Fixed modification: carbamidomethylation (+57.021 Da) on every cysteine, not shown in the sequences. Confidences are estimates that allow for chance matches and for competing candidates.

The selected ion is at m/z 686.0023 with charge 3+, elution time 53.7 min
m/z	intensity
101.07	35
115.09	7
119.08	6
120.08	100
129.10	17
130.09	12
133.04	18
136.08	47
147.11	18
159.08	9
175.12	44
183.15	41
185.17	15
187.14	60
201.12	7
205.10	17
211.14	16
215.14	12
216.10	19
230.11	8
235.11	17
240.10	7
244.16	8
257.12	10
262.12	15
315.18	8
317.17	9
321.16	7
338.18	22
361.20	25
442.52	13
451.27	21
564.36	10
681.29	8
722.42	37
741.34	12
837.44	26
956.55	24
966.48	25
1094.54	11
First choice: FGGTPICTQQEDGTLLYR, probability 0.99
Mods: only the fixed ones
Mass error: +5.8 ppm
Matched intensity: 74%
From protein: Alpha-1,4 glucan phosphorylase (HMPREF9195_00355, A0AA87NN68)
Precursor neutral mass: 2054.985 Da
Peak labels: 101.07 imm Q | 120.08 imm F | 133.04 imm C(cam) | 136.08 imm Y | 159.08 int(GT) | 175.12 y1 | 183.15 int(PI-28) | 187.14 int(TL-28) | 205.10 b2 | 211.14 int(PI) | 215.14 int(TL) | 216.10 int(GGT) | 230.11 int(TQ) | 257.12 int(QQ) | 262.12 b3 | 321.16 y2-17 | 338.18 y2 | 451.27 y3 | 564.36 y4 | 722.42 y6 | 837.44 y7 | 966.48 y8 | 1094.54 y9

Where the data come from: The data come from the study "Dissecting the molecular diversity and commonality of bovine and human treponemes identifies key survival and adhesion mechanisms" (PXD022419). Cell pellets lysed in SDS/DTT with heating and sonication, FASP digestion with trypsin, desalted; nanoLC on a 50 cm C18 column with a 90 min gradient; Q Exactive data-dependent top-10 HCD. Conditions of this sample: organism: Treponema sp. T19; material: cell pellet. The protein sample was treated with trypsin for digestion. Spectra from Q Exactive.